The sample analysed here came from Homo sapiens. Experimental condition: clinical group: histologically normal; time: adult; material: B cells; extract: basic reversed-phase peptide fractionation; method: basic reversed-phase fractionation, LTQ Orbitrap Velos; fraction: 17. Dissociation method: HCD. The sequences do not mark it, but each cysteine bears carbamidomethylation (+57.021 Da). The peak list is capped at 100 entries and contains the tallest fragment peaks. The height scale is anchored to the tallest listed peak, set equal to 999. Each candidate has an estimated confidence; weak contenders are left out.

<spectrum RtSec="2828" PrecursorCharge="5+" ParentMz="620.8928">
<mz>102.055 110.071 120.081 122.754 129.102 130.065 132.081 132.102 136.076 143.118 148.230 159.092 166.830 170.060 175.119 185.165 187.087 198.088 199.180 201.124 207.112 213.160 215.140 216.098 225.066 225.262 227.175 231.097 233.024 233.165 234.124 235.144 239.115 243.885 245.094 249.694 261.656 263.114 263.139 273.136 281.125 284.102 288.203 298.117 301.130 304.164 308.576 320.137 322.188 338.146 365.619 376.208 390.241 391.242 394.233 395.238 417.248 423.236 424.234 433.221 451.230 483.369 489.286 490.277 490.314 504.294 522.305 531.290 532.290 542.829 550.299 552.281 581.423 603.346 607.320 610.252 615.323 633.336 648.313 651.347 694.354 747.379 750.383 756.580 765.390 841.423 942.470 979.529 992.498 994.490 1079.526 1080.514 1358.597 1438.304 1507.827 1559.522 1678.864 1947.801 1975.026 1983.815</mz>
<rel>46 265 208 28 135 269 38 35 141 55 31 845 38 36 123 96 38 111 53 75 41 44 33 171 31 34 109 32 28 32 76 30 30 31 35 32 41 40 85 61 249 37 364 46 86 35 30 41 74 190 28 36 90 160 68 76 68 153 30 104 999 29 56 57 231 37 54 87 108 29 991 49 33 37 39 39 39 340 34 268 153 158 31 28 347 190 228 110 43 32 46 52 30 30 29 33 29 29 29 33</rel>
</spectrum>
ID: EHGIITNWDDM(ox)EKIWHHTFYNELR (good, 90%)
PTMs: oxidation on M11 | Formula: C140H198N38O41S | Calculated mass: 3099.4297 Da | Matched intensity: 52% | Bond coverage: 11 of 23
Peaks accounted for: 175.119 -> y1+, 288.203 -> y2+, 417.248 -> y3+, 531.290 -> y4+, 694.354 -> y5+, 841.423 -> y6+, 942.470 -> y7+, 1079.526 -> y8+, 550.299 -> b5+, 651.347 -> b6+, 765.390 -> b7+, 532.290 -> b5-H2O+, 633.336 -> b6-H2O+, 747.379 -> b7-H2O+, 102.055 -> a1+, 239.115 -> a2+, 522.305 -> a5+, 198.088 -> internal TN-H2O, 199.180 -> internal II-CO, 215.140 -> internal IT, 216.098 -> internal TN, 227.175 -> internal II, 273.136 -> internal NW-CO, 301.130 -> internal NW, 110.071 -> immonium H, 120.081 -> immonium F, 136.076 -> immonium Y, 159.092 -> immonium W